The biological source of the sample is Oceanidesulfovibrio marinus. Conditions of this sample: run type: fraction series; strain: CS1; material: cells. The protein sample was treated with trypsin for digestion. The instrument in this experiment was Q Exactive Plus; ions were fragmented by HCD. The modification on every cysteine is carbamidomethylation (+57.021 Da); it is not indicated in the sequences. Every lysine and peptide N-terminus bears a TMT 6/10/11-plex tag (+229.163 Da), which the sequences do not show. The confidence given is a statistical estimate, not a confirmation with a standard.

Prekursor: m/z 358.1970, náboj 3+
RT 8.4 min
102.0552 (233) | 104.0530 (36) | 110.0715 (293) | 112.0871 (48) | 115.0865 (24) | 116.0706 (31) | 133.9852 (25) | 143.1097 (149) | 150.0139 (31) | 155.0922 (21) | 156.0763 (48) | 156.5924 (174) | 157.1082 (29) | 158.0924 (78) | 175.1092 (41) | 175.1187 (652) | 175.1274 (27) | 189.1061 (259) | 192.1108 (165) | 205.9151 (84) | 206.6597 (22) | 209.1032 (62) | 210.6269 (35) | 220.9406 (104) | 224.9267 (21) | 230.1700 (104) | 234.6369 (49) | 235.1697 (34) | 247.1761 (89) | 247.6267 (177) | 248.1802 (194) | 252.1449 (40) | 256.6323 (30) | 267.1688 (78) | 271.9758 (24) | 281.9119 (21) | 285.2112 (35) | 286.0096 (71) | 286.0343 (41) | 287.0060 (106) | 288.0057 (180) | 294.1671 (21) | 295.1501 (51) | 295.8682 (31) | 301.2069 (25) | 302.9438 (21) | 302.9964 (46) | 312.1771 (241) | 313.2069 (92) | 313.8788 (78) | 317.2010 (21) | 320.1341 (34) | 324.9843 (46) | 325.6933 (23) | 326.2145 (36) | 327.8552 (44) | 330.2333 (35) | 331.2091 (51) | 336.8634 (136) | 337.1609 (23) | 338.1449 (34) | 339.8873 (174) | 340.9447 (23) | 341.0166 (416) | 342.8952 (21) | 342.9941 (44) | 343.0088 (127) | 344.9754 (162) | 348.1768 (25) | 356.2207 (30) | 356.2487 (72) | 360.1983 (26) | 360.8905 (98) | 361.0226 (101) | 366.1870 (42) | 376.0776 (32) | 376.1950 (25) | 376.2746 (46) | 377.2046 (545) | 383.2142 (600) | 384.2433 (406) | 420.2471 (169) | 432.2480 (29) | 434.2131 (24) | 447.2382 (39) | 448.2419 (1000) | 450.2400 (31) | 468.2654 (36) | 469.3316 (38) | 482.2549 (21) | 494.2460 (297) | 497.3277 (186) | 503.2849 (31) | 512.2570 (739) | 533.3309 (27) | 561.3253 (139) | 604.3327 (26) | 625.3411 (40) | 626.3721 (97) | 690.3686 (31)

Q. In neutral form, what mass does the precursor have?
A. The calculation (m/z − 1.00728) × 3 returns 1071.569 Da.

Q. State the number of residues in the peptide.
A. The peptide is 7 residues long.

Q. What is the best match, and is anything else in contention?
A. M[Oxidation]ALEAHR [confident, 99%]

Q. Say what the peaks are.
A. imm(E) = 102.0552; imm(M) = 104.0530; imm(H) = 110.0715; imm(R-NH3) = 112.0871; y2²⁺ = 156.5924; y1-H2O = 157.1082; y1-NH3 = 158.0924; y1 = 175.1187; y3²⁺ = 192.1108; int. AH = 209.1032; cleaved tag = 230.1700; y4-H2O²⁺ = 247.6267; y4²⁺ = 256.6323; y2-H2O = 294.1671; y2-NH3 = 295.1501; y2 = 312.1771; int. EAH-H2O = 320.1341; parent-CH4SO³⁺ = 336.8634; int. EAH = 338.1449; y3-NH3 = 366.1870; b1 = 377.2046; y3 = 383.2142; b2-CH4SO = 384.2433; a2 = 420.2471; b2 = 448.2419; y4-H2O = 494.2460; b3-CH4SO = 497.3277; y4 = 512.2570; a3 = 533.3309; b3 = 561.3253; y5 = 625.3411; b4-CH4SO = 626.3721; b4 = 690.3686

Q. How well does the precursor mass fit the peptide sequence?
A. A theoretical m/z of 358.1972 puts the error at -0.6 ppm.

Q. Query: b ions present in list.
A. b1, b2, b3 and b4.